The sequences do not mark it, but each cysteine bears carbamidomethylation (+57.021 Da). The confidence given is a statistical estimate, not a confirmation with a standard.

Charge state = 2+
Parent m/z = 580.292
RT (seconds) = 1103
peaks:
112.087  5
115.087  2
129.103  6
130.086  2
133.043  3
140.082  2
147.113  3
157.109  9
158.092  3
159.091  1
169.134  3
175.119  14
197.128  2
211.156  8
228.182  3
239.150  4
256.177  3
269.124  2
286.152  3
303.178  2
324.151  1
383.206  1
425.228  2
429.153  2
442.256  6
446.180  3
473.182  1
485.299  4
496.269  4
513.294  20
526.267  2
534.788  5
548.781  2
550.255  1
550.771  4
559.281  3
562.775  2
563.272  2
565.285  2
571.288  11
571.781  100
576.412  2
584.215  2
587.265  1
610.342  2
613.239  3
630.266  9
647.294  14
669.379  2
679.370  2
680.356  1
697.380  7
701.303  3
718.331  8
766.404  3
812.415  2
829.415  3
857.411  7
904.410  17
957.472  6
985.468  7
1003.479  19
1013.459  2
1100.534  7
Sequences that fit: {"RVWAPSCQR": "99%"}
Mods: only the fixed ones | Elemental formula: C49H78N18O13S | Theoretical neutral mass: 1158.5716 Da | Intensity explained: 80% | Bond coverage: 8 of 8 | Neutral mass: 1158.569 Da | Stretches of unproven order: none
Peak identities:
175.119 y1+
303.178 y2+
647.294 y5+
324.151 y5++
718.331 y6+
904.410 y7+
1003.479 y8+
256.177 b2+
442.256 b3+
513.294 b4+
610.342 b5+
697.380 b6+
857.411 b7+
985.468 b8+
157.109 y1-H2O+
158.092 y1-NH3+
286.152 y2-NH3+
446.180 y3-NH3+
630.266 y5-NH3+
701.303 y6-NH3+
239.150 b2-NH3+
425.228 b3-NH3+
496.269 b4-NH3+
679.370 b6-H2O+
680.356 b6-NH3+
228.182 a2+
485.299 a4+
669.379 a6+
829.415 a7+
957.472 a8+
571.288 precursor-H2O++
571.781 precursor-NH3++
473.182 internal PSCQ
112.087 Imm-R-NH3
133.043 Imm-C(cam)
159.091 Imm-W

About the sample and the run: Experimental condition: run type: standard. Fragmentation | HCD. The peptides are synthetic standards.